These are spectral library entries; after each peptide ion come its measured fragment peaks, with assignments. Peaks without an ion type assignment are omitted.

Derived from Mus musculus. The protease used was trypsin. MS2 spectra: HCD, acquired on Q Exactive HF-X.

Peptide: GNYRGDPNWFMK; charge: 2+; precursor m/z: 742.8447
BEGIN PEAKS
  [1207.529, 26] b10
  [1179.531, 12] a10
  [1060.457, 30] b9
  [1032.470, 14] a9
  [874.382, 39] b8
  [822.398, 52] y6
  [734.321, 9] precursor-NH3^2
  [663.285, 100] b6
  [611.303, 8] y4
  [595.759, 6] b10-NH3^2
  [530.734, 18] b9^2
  [522.220, 9] b9-NH3^2
  [425.222, 23] y3
  [398.180, 8] int(PNW)
  [278.153, 44] y2
  [260.143, 5] y2-H2O
  [212.102, 10] int(PN)
  [159.092, 52] imm(W)
  [147.113, 52] y1
  [136.076, 12] imm(Y)
  [130.087, 22] y1-NH3
  [129.103, 40] y1-H2O
  [120.081, 61] imm(F)
  [104.053, 14] imm(M)
END PEAKS
How sure: 99%